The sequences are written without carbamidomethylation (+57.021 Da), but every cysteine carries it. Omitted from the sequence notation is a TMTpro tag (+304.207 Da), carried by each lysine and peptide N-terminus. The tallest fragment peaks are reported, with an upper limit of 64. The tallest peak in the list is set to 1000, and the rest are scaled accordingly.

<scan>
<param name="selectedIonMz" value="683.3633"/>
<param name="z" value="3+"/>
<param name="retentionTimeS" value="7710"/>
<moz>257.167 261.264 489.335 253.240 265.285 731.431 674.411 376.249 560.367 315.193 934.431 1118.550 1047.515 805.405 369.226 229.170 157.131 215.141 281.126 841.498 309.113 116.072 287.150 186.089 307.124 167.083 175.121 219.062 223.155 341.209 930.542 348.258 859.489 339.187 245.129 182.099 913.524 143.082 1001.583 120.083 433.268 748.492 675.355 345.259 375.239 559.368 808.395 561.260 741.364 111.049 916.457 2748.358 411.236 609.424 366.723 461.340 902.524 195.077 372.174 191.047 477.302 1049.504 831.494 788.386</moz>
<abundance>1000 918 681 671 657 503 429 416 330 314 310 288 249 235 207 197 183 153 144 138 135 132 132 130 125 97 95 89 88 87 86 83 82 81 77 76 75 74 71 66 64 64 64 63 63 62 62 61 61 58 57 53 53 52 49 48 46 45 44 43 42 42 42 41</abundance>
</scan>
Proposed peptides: {"AIANGQAALEMLQEER": "secure"}
Molecular formula: C80[13C]7H147N23[15N]2O29S
Monoisotopic mass: 2047.0693 Da
Error: -0.6 ppm
Matched intensity: 36%
Bonds covered: 11 of 15
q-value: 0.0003
Observed mass: 2047.068 Da
Ion assignments: 175.121 y1 | 348.258 a1 | 376.249 b1 | 461.340 a2 | 489.335 b2 | 560.367 b3 | 561.260 y4 | 674.411 b4 | 731.431 b5 | 831.494 a6 | 841.498 b6-H2O | 859.489 b6 | 913.524 b7-NH3 | 930.542 b7 | 934.431 y7 | 1001.583 b8 | 1047.515 y8 | 1118.550 y9

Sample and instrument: Species sampled: Cricetulus griseus. Conditions of this sample: run type: fraction series; strain: CHO-K1 GS; material: cells; extract: tryptic peptides, high pH reversed-phase fraction; fraction: fraction 2. The sample was digested using trypsin. Instrument used: timsTOF Pro.